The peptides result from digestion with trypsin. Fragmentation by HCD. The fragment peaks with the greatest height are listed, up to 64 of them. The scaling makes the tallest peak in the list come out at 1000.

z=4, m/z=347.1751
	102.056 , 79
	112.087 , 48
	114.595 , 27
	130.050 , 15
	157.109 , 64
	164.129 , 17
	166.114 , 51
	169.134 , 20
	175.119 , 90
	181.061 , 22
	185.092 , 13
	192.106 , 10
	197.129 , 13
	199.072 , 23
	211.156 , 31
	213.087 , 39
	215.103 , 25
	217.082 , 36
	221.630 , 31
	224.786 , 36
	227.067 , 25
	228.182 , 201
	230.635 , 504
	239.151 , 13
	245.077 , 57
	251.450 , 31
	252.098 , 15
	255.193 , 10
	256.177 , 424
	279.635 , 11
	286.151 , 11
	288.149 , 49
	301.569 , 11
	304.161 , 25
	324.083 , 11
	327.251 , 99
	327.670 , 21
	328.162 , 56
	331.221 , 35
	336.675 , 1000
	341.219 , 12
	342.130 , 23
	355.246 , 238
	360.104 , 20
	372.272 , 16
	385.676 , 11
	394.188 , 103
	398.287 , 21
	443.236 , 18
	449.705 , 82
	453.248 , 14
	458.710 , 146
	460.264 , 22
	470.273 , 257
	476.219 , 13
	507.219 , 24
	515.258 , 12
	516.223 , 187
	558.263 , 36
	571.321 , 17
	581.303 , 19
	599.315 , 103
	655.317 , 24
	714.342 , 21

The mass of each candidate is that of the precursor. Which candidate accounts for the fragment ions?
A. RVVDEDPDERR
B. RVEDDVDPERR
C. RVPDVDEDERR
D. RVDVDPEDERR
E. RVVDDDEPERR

Option A. Counting the matched b and y ions gives 16 for A, 9 for B, 7 for C, 9 for D and 10 for E.

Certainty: 0.99
Ion assignments: [(102.056, "imm E"), (112.087, "imm R-NH3"), (157.109, "y1-H2O"), (166.114, "y2(2+)"), (175.119, "y1"), (185.092, "int. DP-CO"), (213.087, "int. DP"), (215.103, "int. VD"), (217.082, "int. DE-CO"), (221.630, "y3-H2O(2+)"), (224.786, "y5(3+)"), (227.067, "int. DE-H2O"), (228.182, "a2"), (230.635, "y3(2+)"), (239.151, "b2-NH3"), (245.077, "int. DE"), (256.177, "b2"), (279.635, "y4-NH3(2+)"), (286.151, "int. ER"), (288.149, "y4(2+)"), (327.251, "a3"), (327.670, "y5-H2O(2+)"), (328.162, "y5-NH3(2+)"), (331.221, "y2"), (336.675, "y5(2+)"), (342.130, "int. EDP"), (355.246, "b3"), (360.104, "int. DED"), (385.676, "y6-NH3(2+)"), (394.188, "y6(2+)"), (443.236, "y3-NH3"), (449.705, "y7-H2O(2+)"), (453.248, "b4-NH3"), (458.710, "y7(2+)"), (460.264, "y3"), (470.273, "b4"), (507.219, "y8-H2O(2+)"), (516.223, "y8(2+)"), (558.263, "y4-NH3"), (571.321, "a5"), (581.303, "b5-H2O"), (599.315, "b5"), (655.317, "y5-NH3"), (714.342, "b6")]